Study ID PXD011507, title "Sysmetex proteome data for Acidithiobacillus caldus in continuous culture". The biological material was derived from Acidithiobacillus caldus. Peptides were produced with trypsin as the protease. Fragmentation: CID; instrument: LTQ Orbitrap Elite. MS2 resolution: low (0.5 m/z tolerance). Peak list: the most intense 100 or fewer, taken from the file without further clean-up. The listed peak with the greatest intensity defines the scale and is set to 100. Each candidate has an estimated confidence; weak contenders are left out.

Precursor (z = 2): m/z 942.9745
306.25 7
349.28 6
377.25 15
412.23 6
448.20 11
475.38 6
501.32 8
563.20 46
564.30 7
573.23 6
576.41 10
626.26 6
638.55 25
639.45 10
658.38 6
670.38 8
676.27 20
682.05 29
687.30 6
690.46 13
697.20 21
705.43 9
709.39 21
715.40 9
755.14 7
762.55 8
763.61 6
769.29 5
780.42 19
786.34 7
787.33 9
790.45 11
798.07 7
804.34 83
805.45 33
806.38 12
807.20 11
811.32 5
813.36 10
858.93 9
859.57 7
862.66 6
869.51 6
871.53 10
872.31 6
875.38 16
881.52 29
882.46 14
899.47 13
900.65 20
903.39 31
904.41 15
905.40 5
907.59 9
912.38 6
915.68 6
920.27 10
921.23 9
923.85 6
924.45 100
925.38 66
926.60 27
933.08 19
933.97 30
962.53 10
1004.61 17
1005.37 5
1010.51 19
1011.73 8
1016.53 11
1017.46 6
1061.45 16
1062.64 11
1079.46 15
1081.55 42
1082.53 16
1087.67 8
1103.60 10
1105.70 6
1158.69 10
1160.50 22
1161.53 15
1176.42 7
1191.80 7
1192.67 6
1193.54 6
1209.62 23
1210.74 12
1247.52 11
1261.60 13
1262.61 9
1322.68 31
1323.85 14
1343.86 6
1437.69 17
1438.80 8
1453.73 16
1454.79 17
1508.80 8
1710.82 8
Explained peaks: y4 (501.32), y6 +AH (709.39), y7 +A (780.42), y8 +T (881.52), y9 +E (1010.51), y10 +A (1081.55), y11 +Q (1209.62), y12 +L (1322.68), y13 +D (1437.69), y14 +A (1508.80), y15 2+ +A (790.45), y16 2+ +H (858.93), b3 +[-17.0265]-QGH (306.25), b4 +A (377.25), b5 +A (448.20), b6 +D (563.20), b7 +L (676.27), b8 +Q (804.34), b9 +A (875.38), b12 +ETA (1176.42), b13 +A (1247.52), b17 (1710.82), y7-H2O (762.55), b7-H2O (658.38), b8-H2O (786.34), b8-NH3 (787.33), a4 (349.28), p-H2O 2+ (933.97), b6 13C (564.30), b8 13C (805.45), y8 13C (882.46), y10 13C (1082.53), y11 13C (1210.74), y12 13C (1323.85), y13 13C (1438.80)
Interpretation: [-17.0265]-QGHAADLQAETAAHNIVR
Confidence: high
Also possible: none
Mods: cyclisation to pyroglutamate on the N-terminus
Chemical formula: C79H125N27O27
Matched intensity: 42%
Bond coverage: 14 of 17
Source protein: Pyridine nucleotide-disulfide oxidoreductase (BAE27_15870, A0A1E7YIQ5)
Stretches of unproven order: Q1-G2, N15-V17